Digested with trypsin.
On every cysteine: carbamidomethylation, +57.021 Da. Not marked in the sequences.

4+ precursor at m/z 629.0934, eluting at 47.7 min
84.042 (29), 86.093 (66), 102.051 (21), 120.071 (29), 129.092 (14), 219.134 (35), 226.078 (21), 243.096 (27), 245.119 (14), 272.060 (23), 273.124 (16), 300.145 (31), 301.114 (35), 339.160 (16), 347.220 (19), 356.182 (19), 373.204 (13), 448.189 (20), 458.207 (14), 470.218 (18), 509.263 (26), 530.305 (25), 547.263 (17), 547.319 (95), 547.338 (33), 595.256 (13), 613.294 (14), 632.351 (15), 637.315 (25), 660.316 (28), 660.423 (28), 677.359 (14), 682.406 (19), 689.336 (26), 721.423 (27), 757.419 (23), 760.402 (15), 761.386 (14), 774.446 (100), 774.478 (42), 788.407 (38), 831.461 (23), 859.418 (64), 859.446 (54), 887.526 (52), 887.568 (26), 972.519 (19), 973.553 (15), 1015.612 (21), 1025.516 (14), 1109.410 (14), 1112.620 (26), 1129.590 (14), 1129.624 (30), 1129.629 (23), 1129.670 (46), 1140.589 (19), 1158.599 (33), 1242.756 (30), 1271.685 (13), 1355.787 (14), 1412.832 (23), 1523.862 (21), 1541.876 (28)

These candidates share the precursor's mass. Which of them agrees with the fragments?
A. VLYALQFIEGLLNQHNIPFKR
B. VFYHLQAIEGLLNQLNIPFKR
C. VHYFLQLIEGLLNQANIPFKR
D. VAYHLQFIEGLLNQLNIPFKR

The answer is B, VFYHLQAIEGLLNQLNIPFKR. b and y ions with a match: 2 for A, 13 for B, 5 for C and 11 for D.

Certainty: very high, 99%
Interpreted peaks:
y4	547.338
y5	660.423
y8	1015.612
y9	1129.629
y10	1242.756
y12	1412.832
y13	1541.876
b4	547.263
b6	788.407
b7	859.446
b8	972.519
b10	1158.599
b11	1271.685
y4-NH3	530.305
y9-NH3	1112.620
y13-H2O	1523.862
b10-H2O	1140.589